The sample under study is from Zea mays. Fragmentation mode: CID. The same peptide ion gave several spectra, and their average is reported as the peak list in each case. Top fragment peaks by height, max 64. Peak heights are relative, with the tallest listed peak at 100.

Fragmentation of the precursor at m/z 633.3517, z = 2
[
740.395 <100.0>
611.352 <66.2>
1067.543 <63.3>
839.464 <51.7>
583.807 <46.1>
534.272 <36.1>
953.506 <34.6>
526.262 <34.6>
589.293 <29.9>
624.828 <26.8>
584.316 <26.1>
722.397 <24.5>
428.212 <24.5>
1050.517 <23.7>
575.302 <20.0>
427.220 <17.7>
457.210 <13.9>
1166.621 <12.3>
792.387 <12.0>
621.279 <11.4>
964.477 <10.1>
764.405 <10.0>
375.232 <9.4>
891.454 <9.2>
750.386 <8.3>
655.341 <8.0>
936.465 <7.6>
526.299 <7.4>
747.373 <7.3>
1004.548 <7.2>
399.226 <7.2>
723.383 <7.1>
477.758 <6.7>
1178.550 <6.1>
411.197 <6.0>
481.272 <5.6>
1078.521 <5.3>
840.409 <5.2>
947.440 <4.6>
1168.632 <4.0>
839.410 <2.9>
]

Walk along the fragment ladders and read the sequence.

The precursor at m/z 633.3517 with charge 2+ has a neutral mass of 1264.689 Da.

y series, read from the C-terminus, starting from water plus a proton (19.018):
y(n) 375.232: +356.214 = an unread stretch
y(n) 611.352: +236.120 = possibly H + V (order not shown)
y(n) 740.395: +129.043 = E
y(n) 839.464: +99.069 = V
y(n) 953.506: +114.042 = N
y(n) 1067.543: +114.037 = N
y(n) 1166.621: +99.078 = V
Gap from the last y ion to MH+: 99.08 = V

b series from the N-terminal end, starting value H+ (1.007):
b(n) 427.220: +426.213 = an unread stretch
b(n) 526.299: +99.079 = V
b(n) 655.341: +129.042 = E
b(n) 792.387: +137.046 = H
b(n) 891.454: +99.067 = V
b(n) 1004.548: +113.094 = L/I
MH+ - H2O - last b ion: 243.14 = possibly D + K, or R + S (order not shown)

Result: VVNNVEHVL[243.14], incomplete where a mass is shown. Each L may be isoleucine.

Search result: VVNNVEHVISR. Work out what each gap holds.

243.14 Da is SR, whose residues add up to 243.133.
Peptide mass: 1264.689 Da (calculated).

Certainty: high, 99%
Peak assignments: 740.395 [y6+], 611.352 [y5+], 1067.543 [y9+], 839.464 [y7+], 583.807 [y10++], 534.272 [y9++], 953.506 [y8+], 624.828 [p-NH3++], 584.316 [y10++ isotope], 722.397 [y6-H2O+], 1050.517 [y9-NH3+], 575.302 [y10-NH3++], 427.220 [b4+], 1166.621 [y10+], 792.387 [b7+], 764.405 [a7+], 375.232 [y3+], 891.454 [b8+], 655.341 [b6+], 936.465 [y8-NH3+], 526.299 [b5+], 1004.548 [b9+], 399.226 [a4+], 723.383 [y6-NH3+]